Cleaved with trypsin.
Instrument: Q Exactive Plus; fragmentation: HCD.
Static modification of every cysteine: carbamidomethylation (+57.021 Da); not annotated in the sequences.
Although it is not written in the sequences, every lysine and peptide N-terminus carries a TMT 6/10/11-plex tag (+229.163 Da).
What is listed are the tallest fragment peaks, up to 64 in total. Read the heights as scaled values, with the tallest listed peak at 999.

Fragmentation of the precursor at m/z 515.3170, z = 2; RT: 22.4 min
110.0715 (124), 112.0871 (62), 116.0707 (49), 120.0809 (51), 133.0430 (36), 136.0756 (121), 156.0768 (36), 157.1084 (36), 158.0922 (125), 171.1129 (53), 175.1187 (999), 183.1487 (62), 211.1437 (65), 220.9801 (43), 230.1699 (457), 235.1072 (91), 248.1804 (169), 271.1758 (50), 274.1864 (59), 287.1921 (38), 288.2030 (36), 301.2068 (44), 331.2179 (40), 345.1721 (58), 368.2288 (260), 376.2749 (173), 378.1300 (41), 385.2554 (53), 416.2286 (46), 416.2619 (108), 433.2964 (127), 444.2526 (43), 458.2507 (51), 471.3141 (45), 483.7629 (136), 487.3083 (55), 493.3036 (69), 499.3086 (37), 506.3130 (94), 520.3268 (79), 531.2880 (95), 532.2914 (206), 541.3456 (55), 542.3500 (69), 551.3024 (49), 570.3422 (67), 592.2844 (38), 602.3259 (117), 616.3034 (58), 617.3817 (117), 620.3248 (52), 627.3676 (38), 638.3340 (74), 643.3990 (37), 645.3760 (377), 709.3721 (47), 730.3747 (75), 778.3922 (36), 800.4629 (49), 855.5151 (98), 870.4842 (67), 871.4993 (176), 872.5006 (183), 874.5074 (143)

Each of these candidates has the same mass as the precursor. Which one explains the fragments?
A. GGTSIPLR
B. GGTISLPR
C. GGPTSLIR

Chosen: A (GGTSIPLR). Matched b and y ion counts: 7 for A, 5 for B and 4 for C.

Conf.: 0.98
Identified fragments: immonium R-NH3 112.09, y(1)-H2O 157.11, y(1)-NH3 158.09, y(1) 175.12, whole tag 230.17, y(2)-NH3 271.18, b(1) 287.19, y(2) 288.20, y(3)-NH3 368.23, y(3) 385.26, precursor-H2O 2+ 506.31, b(4) 532.29, a(5) 617.38, b(5)-H2O 627.37, b(5) 645.38, b(7) 855.52